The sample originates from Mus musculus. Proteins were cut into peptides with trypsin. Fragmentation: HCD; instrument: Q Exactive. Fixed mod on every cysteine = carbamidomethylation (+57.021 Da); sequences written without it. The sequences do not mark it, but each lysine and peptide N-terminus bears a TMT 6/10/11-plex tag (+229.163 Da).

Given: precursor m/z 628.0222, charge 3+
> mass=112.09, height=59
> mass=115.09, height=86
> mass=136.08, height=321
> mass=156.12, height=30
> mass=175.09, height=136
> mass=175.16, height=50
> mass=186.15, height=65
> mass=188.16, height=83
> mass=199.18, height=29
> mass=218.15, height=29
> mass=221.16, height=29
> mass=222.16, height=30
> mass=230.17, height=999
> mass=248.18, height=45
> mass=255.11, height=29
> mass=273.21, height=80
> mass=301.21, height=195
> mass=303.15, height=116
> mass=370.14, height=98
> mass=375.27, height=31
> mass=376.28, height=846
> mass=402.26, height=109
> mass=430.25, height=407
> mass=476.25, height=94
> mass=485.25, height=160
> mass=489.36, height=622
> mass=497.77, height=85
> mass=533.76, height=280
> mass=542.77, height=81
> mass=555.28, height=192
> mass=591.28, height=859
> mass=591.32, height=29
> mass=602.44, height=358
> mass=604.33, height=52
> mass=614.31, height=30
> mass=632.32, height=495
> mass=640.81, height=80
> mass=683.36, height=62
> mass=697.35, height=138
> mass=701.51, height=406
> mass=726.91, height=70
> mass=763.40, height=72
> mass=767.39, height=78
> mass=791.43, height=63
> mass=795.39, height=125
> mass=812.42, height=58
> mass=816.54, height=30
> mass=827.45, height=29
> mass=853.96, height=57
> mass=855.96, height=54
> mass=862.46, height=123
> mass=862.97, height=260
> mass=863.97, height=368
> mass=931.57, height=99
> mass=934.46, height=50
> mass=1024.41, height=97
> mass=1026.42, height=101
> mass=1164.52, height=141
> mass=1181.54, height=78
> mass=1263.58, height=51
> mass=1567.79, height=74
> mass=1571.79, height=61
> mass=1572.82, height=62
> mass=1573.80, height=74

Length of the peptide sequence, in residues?
Residue count: 11.

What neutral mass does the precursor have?
1881.045 Da, obtained as 3 × (m/z − 1.00728).

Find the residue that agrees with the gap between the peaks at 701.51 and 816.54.
The gap comes to 115.03. The residue that fits is aspartate (D), residue mass 115.03.

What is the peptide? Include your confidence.
AEW[+15.9949]YRDDVLLK
Confidence: 0.90

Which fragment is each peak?
376.28 (y1); 489.36 (y2); 602.44 (y3); 701.51 (y4); 816.54 (y5); 931.57 (y6); 726.91 (y9++); 791.43 (y10++); 301.21 (b1); 430.25 (b2); 632.32 (b3); 795.39 (b4); 476.25 (b5++); 533.76 (b6++); 1181.54 (b7); 591.28 (b7++); 640.81 (b8++); 697.35 (b9++); 614.31 (b3-H2O); 934.46 (b5-NH3); 1164.52 (b7-NH3); 1263.58 (b8-NH3); 273.21 (a1); 402.26 (a2); 604.33 (a3); 767.39 (a4); 112.09 (imm(R-NH3)); 136.08 (imm(Y)); 230.17 (tag ion)